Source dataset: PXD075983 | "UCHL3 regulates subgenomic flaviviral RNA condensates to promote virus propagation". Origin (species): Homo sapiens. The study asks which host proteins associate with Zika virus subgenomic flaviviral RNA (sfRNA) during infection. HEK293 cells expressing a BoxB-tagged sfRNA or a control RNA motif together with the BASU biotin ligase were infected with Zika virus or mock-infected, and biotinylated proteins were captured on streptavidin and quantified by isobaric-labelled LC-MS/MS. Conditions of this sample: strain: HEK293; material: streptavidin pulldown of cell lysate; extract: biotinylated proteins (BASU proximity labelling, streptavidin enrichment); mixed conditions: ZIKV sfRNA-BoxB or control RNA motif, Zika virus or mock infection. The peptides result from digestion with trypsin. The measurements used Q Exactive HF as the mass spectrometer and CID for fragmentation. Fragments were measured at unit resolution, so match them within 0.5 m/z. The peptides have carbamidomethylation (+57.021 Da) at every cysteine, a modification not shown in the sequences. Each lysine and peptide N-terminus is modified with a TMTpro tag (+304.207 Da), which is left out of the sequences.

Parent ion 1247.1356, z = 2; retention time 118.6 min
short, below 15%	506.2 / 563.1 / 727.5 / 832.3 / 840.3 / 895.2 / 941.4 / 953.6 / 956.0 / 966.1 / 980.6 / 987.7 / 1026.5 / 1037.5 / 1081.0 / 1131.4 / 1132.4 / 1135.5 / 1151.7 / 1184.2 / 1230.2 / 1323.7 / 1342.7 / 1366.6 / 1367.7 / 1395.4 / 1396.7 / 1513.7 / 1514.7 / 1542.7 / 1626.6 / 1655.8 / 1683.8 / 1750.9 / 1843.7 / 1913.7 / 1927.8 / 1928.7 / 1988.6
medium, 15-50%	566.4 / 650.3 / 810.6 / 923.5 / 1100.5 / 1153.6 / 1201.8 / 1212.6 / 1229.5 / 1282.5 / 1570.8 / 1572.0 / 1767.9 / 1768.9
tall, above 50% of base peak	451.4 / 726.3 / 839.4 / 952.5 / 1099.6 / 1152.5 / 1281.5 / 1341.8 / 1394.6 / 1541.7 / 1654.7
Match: NSGSCLGGDEIFLLCDK (99%)
Modifications: only the fixed ones | Chemical formula: C94[13C]14H175N23[15N]4O35S2 | Theoretical neutral mass: 2492.2536 Da | Mass error: +1.2 ppm | Matched intensity: 86% | Protein match: Transcription factor p65 (RELA, Q04206) | Position in protein: 202-218
Annotation:
451.4,y1
506.2,b2
566.4,y2
650.3,b4
726.3,y3
727.5,y3 iso1
839.4,y4
840.3,y4 iso1
923.5,b6
952.5,y5
953.6,y5 iso1
966.1,y14++
980.6,b7
1037.5,b8
1099.6,y6
1100.5,y6 iso1
1135.5,b9-NH3
1152.5,b9
1153.6,b9 iso1
1212.6,y7
1281.5,b10
1282.5,b10 iso1
1323.7,y8-H2O
1341.8,y8
1342.7,y8 iso1
1366.6,a11
1394.6,b11
1513.7,y10
1514.7,y10 iso1
1541.7,b12
1542.7,b12 iso1
1570.8,y11
1572.0,y11 iso1
1654.7,b13
1655.8,b13 iso1
1683.8,y12
1750.9,b14-NH3
1767.9,b14
1768.9,b14 iso1
1927.8,b15
1928.7,b15 iso1